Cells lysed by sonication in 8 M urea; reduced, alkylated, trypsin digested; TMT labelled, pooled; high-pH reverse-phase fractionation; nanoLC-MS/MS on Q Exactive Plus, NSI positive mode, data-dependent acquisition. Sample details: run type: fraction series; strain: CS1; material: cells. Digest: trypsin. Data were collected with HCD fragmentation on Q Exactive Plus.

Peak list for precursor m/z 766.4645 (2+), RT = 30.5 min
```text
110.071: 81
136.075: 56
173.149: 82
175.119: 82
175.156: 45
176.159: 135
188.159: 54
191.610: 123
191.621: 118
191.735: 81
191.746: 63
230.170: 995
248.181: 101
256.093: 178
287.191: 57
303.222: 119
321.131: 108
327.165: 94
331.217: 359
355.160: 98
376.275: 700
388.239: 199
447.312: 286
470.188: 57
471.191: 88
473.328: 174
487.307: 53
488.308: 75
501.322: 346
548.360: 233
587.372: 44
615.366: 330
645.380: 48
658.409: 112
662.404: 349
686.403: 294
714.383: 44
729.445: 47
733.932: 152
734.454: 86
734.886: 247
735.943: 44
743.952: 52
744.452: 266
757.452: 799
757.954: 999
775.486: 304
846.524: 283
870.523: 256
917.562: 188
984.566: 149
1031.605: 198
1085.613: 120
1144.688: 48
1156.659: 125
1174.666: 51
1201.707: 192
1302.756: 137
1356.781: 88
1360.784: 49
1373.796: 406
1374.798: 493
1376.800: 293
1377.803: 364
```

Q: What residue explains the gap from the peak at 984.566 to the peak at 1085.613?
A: Gap of 101.047 observed, consistent with residue mass 101.048 for threonine (T).

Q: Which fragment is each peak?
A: y1 (376.28) | y2 (447.31) | y3 (548.36) | y4 (662.40) | y5 (775.49) | y6 (846.52) | y7 (917.56) | y8 (1031.61) | y9 (1144.69) | y10 (1201.71) | b1 (331.22) | b2 (388.24) | b3 (501.32) | b4 (615.37) | b5 (686.40) | b7 (870.52) | b8 (984.57) | b9 (1085.61) | b10 (1156.66) | y4-NH3 (645.38) | a1 (303.22) | a3 (473.33) | a4 (587.37) | a5 (658.41) | precursor-NH3^2 (757.95) | cleaved tag (230.17)

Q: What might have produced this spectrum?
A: [TMT6plex]-TGLNAALNTAK[TMT6plex] (0.99)

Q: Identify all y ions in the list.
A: y1, y2, y3, y4, y5, y6, y7, y8, y9 and y10.